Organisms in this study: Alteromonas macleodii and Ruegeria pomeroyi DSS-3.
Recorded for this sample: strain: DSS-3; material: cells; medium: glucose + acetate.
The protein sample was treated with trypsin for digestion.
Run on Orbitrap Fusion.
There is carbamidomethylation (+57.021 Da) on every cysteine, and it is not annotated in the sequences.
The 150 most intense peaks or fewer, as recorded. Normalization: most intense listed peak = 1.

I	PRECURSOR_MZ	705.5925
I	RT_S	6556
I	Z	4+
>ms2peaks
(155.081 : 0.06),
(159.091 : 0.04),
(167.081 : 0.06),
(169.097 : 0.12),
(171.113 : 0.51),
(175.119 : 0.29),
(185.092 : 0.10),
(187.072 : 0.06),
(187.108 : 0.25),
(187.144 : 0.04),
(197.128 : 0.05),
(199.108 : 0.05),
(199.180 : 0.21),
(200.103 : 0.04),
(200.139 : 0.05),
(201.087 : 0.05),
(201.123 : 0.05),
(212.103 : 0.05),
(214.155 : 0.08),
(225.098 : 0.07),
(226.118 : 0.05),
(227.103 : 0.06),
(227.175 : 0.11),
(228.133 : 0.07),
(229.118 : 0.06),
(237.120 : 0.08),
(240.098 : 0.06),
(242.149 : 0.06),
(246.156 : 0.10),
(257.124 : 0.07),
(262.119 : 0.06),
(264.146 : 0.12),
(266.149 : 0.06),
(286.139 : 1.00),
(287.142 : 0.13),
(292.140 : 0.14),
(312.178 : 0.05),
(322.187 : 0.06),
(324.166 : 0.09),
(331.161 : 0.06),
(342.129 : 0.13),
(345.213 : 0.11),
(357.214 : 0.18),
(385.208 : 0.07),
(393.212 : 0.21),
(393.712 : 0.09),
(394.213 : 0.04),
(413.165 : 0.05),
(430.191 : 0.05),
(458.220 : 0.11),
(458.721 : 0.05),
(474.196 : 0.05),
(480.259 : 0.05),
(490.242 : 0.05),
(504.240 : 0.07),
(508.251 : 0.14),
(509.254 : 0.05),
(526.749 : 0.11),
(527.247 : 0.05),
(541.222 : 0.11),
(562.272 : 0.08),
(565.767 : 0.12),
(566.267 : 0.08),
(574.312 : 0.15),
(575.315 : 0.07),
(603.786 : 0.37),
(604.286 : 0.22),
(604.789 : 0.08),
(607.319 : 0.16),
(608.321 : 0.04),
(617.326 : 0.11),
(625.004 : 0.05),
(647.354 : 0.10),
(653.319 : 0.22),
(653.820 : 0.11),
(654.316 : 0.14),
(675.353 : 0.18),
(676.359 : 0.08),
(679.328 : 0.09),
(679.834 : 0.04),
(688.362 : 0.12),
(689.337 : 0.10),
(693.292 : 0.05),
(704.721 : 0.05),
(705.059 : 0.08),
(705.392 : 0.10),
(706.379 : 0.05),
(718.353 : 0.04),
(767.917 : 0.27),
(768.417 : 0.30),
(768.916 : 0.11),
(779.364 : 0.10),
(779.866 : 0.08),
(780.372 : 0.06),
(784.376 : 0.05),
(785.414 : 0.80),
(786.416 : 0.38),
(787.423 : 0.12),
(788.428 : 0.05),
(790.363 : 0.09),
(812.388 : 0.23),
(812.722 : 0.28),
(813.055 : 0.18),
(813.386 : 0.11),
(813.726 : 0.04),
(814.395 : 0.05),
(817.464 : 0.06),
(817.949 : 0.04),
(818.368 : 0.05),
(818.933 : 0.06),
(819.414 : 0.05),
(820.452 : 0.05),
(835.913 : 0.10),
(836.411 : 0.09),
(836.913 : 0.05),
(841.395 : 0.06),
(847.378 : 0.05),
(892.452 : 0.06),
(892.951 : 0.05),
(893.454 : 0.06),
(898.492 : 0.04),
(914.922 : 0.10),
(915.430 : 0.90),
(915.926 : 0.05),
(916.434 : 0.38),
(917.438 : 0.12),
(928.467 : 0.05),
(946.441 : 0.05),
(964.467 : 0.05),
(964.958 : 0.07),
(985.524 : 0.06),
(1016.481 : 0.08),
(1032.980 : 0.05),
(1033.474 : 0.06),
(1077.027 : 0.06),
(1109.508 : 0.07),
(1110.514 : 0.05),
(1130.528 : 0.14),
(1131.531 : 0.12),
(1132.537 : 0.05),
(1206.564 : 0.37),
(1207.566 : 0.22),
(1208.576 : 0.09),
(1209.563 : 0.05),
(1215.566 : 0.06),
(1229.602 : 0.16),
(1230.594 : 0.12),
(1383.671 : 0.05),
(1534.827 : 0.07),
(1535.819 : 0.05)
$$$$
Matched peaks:
m/z 175.119: y1 +R
m/z 312.178: y2 +H
m/z 574.312: y4 +YV
m/z 689.337: y5 +D
m/z 915.430: y7 +PE
m/z 458.220: y7^2
m/z 526.749: y8^2 +H
m/z 1109.508: y9 +G
m/z 1206.564: y10 +P
m/z 603.786: y10^2
m/z 653.319: y11^2 +V
m/z 841.395: y14^2 +NFD
m/z 914.922: y15^2 +F
m/z 1032.980: y17^2 +HV
m/z 812.388: y21^3
m/z 171.113: b2 +GL
m/z 286.139: b3 +D
m/z 385.208: b4 +V
m/z 892.452: b9
m/z 1209.563: y21-NH3^2
m/z 357.214: a4
m/z 292.140: internal PGH
m/z 324.166: internal VSH
m/z 342.129: internal PED
m/z 508.251: internal PSVSH
m/z 607.319: internal PSVSHV
m/z 287.142: b3 isotope
m/z 458.721: y7^2 isotope
m/z 509.254: internal PSVSH isotope
m/z 527.247: y8^2 isotope
m/z 575.315: y4 isotope
m/z 604.286: y10^2 isotope
m/z 604.789: y10^2 2nd isotope
m/z 608.321: internal PSVSHV isotope
m/z 653.820: y11^2 isotope
m/z 654.316: y11^2 2nd isotope
m/z 812.722: y21^3 isotope
m/z 813.055: y21^3 2nd isotope
m/z 813.386: y21^3 3rd isotope
m/z 893.454: b9 isotope
m/z 916.434: y7 isotope
m/z 917.438: y7 2nd isotope
m/z 1033.474: y17^2 isotope
m/z 1110.514: y9 isotope
m/z 1207.566: y10 isotope
m/z 1208.576: y10 2nd isotope
Top hit: GLDVPSVSHVFNFDVPGHPEDYVHR, secure
Modified residues: none
Calculated monoisotopic mass: 2818.3463 Da
Error: -1.9 ppm
Cleavages seen: 16 of 24
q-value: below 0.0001